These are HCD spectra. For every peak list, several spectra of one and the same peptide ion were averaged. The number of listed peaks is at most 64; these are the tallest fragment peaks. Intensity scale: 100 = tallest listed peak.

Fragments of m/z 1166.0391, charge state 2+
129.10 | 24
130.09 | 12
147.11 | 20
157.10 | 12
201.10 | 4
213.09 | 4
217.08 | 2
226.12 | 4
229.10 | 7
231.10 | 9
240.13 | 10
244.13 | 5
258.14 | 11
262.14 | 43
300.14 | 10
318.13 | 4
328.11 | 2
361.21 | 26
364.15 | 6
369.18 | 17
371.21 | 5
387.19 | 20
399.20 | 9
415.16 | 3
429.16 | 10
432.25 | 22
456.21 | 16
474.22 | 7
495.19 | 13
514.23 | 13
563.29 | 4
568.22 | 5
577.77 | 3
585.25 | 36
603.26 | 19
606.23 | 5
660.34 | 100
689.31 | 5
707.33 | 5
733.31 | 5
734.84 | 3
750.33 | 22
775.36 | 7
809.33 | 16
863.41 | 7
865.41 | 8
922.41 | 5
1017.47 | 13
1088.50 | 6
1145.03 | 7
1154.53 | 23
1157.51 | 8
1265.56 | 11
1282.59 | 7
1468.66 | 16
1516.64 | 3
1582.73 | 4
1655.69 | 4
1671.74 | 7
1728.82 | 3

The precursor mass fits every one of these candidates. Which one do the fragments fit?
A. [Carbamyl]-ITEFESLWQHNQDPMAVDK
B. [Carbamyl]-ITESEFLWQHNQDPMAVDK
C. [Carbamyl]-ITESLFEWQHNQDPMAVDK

Candidate B.

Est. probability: 0.99
Ion assignments:
* 129.10 = a1
* 130.09 = y1-NH3
* 147.11 = y1
* 157.10 = b1
* 201.10 = int(PM-CO)
* 213.09 = int(DP)
* 217.08 = int(ES)
* 229.10 = int(PM)
* 231.10 = int(TE)
* 240.13 = b2-H2O
* 244.13 = y2-H2O
* 258.14 = b2
* 262.14 = y2
* 300.14 = int(PMA)
* 318.13 = int(TES)
* 361.21 = y3
* 364.15 = int(SEF)
* 369.18 = b3-H2O
* 387.19 = b3
* 399.20 = int(PMAV)
* 415.16 = int(DPMA)
* 432.25 = y4
* 456.21 = b4-H2O
* 474.22 = b4
* 495.19 = int(HNQD)
* 514.23 = int(PMAVD)
* 563.29 = y5
* 577.77 = y10^2+
* 585.25 = b5-H2O
* 603.26 = b5
* 660.34 = y6
* 734.84 = y12^2+
* 750.33 = b6
* 775.36 = y7
* 863.41 = b7
* 1017.47 = y9
* 1154.53 = y10
* 1265.56 = y11-NH3
* 1282.59 = y11
* 1468.66 = y12
* 1671.74 = b13
* 1728.82 = y14